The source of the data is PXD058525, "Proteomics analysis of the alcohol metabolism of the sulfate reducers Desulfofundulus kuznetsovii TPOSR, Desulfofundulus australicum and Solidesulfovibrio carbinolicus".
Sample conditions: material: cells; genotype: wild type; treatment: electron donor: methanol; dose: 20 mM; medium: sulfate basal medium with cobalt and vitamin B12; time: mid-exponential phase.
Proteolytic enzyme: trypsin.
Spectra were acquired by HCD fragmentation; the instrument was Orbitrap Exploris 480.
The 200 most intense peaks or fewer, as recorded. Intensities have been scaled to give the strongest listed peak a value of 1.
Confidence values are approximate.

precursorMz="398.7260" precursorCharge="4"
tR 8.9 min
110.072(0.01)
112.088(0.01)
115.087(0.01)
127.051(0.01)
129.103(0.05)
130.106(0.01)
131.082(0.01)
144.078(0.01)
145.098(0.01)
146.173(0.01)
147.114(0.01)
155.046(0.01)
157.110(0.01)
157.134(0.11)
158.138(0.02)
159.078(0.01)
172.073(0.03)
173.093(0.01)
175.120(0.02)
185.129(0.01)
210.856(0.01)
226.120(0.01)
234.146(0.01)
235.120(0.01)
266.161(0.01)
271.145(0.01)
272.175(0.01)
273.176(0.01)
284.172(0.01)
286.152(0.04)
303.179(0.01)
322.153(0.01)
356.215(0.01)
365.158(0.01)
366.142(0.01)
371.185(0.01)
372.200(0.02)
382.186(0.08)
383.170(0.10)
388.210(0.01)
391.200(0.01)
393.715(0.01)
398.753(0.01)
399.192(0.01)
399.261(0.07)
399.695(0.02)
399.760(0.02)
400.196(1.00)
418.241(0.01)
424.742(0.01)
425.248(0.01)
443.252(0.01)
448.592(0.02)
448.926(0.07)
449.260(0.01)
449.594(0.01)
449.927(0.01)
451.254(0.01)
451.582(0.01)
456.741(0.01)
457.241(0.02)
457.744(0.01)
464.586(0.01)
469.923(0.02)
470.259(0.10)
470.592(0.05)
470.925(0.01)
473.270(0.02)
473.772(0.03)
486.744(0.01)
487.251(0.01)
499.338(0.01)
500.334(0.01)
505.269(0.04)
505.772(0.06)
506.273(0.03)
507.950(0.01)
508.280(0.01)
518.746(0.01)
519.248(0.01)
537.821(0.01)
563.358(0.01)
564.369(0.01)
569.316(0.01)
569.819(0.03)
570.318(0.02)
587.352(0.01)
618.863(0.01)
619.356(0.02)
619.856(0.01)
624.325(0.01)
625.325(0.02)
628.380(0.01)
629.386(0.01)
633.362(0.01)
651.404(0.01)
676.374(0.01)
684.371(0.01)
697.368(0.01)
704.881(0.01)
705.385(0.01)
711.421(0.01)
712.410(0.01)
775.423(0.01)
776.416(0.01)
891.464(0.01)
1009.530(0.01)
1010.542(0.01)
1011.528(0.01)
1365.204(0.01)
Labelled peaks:
  175.120 y_1
  272.175 y_2
  499.338 y_4
  628.380 y_5
  775.423 y_6
  388.210 y_6 2+
  456.741 y_7 2+
  1009.530 y_8
  505.269 y_8 2+
  569.316 y_9 2+
  469.923 y_12 3+
  185.129 b_2
  157.110 y_1-H2O
  711.421 y_6-CH4SO
  356.215 y_6-CH4SO 2+
  424.742 y_7-CH4SO 2+
  473.270 y_8-CH4SO 2+
  157.134 a_2
  110.072 imm. H
  112.088 imm. R-NH3
  158.138 a_2 isotope
  425.248 y_7-CH4SO 2+ isotope
  457.241 y_7 2+ isotope
  457.744 y_7 2+ 2nd isotope
  473.772 y_8-CH4SO 2+ isotope
  629.386 y_5 isotope
Peptide call: AIGNVKPHM[+15.9949]EVKPR [very strong, 99%]
Calculated mass: 1590.8664 Da
Precursor mass error: +5.3 ppm
Bond coverage: 9 of 13
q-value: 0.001
Measured neutral mass: 1590.875 Da
Stretches of unproven order: A1-I2, G3-V5, V11-K12